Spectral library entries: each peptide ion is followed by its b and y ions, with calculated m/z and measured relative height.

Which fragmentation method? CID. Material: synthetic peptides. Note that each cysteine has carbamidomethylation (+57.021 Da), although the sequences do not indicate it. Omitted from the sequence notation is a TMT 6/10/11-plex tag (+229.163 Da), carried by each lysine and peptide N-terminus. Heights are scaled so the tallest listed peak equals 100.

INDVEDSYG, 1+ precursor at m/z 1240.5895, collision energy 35
457.297 4 b2
572.324 44 b3
671.393 15 b4
800.435 22 b5
898.342 5 y8
915.462 100 b6
1002.494 26 b7
1165.557 19 b8

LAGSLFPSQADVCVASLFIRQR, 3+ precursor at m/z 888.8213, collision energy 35
303.178 3 y2
343.254 12 b1
360.219 1 y5(2+)
414.291 10 b2
459.279 2 y3
460.277 2 y7(2+)
471.313 5 b3
495.796 4 y8(2+)
545.330 4 y9(2+)
558.345 14 b4
572.363 2 y4
625.345 6 y10(2+)
671.429 35 b5
674.880 100 y11(2+)
719.431 4 y5
732.393 7 y12(2+)
767.912 3 y13(2+)
818.497 76 b6
831.941 4 y14(2+)
832.515 7 y6
875.457 3 y15(2+)
915.550 5 b7
919.547 3 y7
923.983 26 y16(2+)
990.584 4 y8
997.517 29 y17(2+)
1002.582 4 b8
1054.059 14 y18(2+)
1089.653 2 y9
1097.576 7 y19(2+)
1126.086 54 y20(2+)
1130.641 5 b9
1161.605 49 y21(2+)
1181.643 9 b20(2+)
1201.678 5 b10
1245.672 29 b21(2+)
1249.683 3 y10
1316.705 39 b11
1348.752 11 y11
1415.773 5 b12
1463.779 1 y12
1575.804 1 b13
1674.872 1 b14
1846.959 1 y16

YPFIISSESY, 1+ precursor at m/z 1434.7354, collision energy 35
490.286 3 b2
572.220 2 y5
637.355 38 b3
685.304 2 y6
750.439 91 b4
798.388 1 y7
863.523 100 b5
950.555 42 b6
1037.587 23 b7
1042.509 32 y9
1166.630 98 b8
1253.661 67 b9

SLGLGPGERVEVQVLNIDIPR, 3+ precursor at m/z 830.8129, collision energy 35
272.172 2 y2
317.202 2 b1
385.256 23 y3
430.286 2 b2
487.308 3 b3
500.283 1 y4
548.819 4 b9(2+)
598.353 1 b10(2+)
600.392 6 b4
657.413 5 b5
662.875 8 b11(2+)
712.409 1 b12(2+)
727.410 3 y6
775.954 14 y13(2+)
840.494 3 y7
868.986 1 y15(2+)
882.514 7 b15(2+)
917.513 3 y16(2+)
939.562 12 y8
940.530 7 b8
946.023 3 y17(2+)
996.078 6 b17(2+)
1031.076 7 y19(2+)
1053.591 100 b18(2+)
1067.621 2 y9
1087.618 6 y20(2+)
1096.631 1 b9
1110.134 7 b19(2+)
1158.660 2 b20(2+)
1166.689 11 y10
1394.800 2 y12

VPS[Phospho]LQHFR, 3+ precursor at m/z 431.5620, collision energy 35
161.597 2 y2(2+)
175.119 20 y1
230.127 82 y3(2+)
294.156 12 y4(2+)
322.187 50 y2
329.239 14 b1
350.698 75 y5(2+)
426.291 7 b2
459.246 100 y3
482.724 23 y7(2+)
486.249 31 b6(2+)
559.784 20 b7(2+)
587.305 29 y4
593.290 6 b3
706.374 7 b4
834.432 7 b5

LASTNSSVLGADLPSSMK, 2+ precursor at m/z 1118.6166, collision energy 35
343.254 4 b1
376.276 8 y1
414.291 7 b2
501.323 5 b3
507.316 6 y2
594.348 8 y3
602.371 5 b4
681.380 6 y4
716.414 11 b5
717.397 2 y12(2+)
760.913 4 y13(2+)
778.433 72 y5
803.446 11 b6
890.478 24 b7
891.517 100 y6
989.547 34 b8
1006.544 22 y7
1077.581 11 y8
1102.631 27 b9
1134.603 34 y9
1159.652 13 b10
1230.689 15 b11
1247.687 33 y10
1345.716 72 b12
1346.755 42 y11
1433.787 9 y12
1458.800 29 b13
1520.819 7 y13
1634.862 4 y14
1642.885 2 b15
1729.917 1 b16
1735.910 3 y15
1822.942 5 y16
1860.957 2 b17
1893.979 5 y17

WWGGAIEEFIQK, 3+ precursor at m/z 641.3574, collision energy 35
252.671 2 y2(2+)
309.213 6 y3(2+)
376.276 65 y1
382.747 4 y4(2+)
416.250 2 b1
447.268 4 y5(2+)
504.334 100 y2
511.790 4 y6(2+)
568.332 3 y7(2+)
602.329 7 b2
603.850 6 y8(2+)
617.418 32 y3
659.350 3 b3
660.872 2 y10(2+)
716.372 3 b4
764.487 6 y4
787.409 7 b5
893.529 2 y5
900.493 14 b6
1022.572 1 y6
1029.536 6 b7
1158.578 15 b8
1305.646 11 b9
1418.731 2 b10

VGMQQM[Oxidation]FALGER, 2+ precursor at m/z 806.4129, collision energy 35
329.239 29 b1
361.183 12 y3
386.260 9 b2
474.267 15 y4
517.301 15 b3
545.304 12 y5
645.359 21 b4
692.373 18 y6
773.418 100 b5
839.408 9 y7
920.453 9 b6
967.467 12 y8
1067.521 9 b7
1095.525 12 y9
1138.559 15 b8
1226.566 3 y10
1251.643 21 b9
1283.587 35 y11
1308.664 3 b10
1437.707 21 b11

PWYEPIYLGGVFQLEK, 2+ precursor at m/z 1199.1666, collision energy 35
376.276 9 y1
505.318 8 y2
513.302 20 b2
618.402 10 y3
676.366 34 b3
746.461 7 y4
805.408 90 b4
893.529 21 y5
902.461 11 b5
992.598 5 y6
1015.545 25 b6
1049.619 13 y7
1106.641 50 y8
1178.608 14 b7
1219.725 22 y9
1291.692 25 b8
1348.714 8 b9
1382.788 28 y10
1405.735 7 b10
1495.872 4 y11
1504.804 12 b11
1592.925 100 y12
1651.872 6 b12
1721.968 16 y13
1779.931 6 b13
1885.031 8 y14
1893.015 4 b14

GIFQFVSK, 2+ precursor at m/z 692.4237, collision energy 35
287.192 32 b1
376.276 26 y1
400.276 47 b2
463.308 81 y2
547.344 46 b3
562.376 54 y3
675.403 69 b4
709.445 67 y4
822.471 70 b5
837.503 45 y5
921.540 64 b6
984.572 100 y6
1008.572 23 b7
1097.656 14 y7

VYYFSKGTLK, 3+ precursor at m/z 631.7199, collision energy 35
329.239 20 b1
376.276 18 y1
489.360 8 y2
492.302 10 b2
502.847 5 y5(2+)
546.363 17 y6(2+)
590.407 7 y3
619.897 19 y7(2+)
623.865 14 b6(2+)
647.429 15 y4
652.376 6 b7(2+)
655.365 9 b3
701.429 29 y8(2+)
702.900 15 b8(2+)
759.442 11 b9(2+)
782.961 100 y9(2+)
802.434 6 b4
889.466 3 b5
1091.719 3 y6
1246.724 1 b6

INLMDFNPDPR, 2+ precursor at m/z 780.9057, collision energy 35
272.172 49 y2
343.254 1 b1
457.297 1 b2
570.381 2 b3
701.422 2 b4
745.363 12 y6
816.449 18 b5
963.517 2 b6
1077.560 6 b7
1218.557 1 y10
1289.640 100 b9

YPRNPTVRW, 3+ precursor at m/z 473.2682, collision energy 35
323.697 100 b3(2+)
329.687 33 y5(2+)
380.719 67 b4(2+)
393.234 50 b1
479.769 17 b6(2+)
513.286 33 y8(2+)
529.303 50 b7(2+)
607.354 50 b8(2+)
658.367 83 y5
772.410 33 y6

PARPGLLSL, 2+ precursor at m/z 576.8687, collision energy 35
219.134 15 y2
326.211 2 b4(2+)
332.218 3 y3
354.721 8 b5(2+)
398.260 15 b2
411.263 20 b6(2+)
445.302 10 y4
467.805 57 b7(2+)
502.324 19 y5
511.321 100 b8(2+)
554.361 46 b3
599.376 24 y6
708.435 2 b5
755.477 5 y7
821.519 11 b6
826.515 8 y8
934.604 16 b7
1021.636 3 b8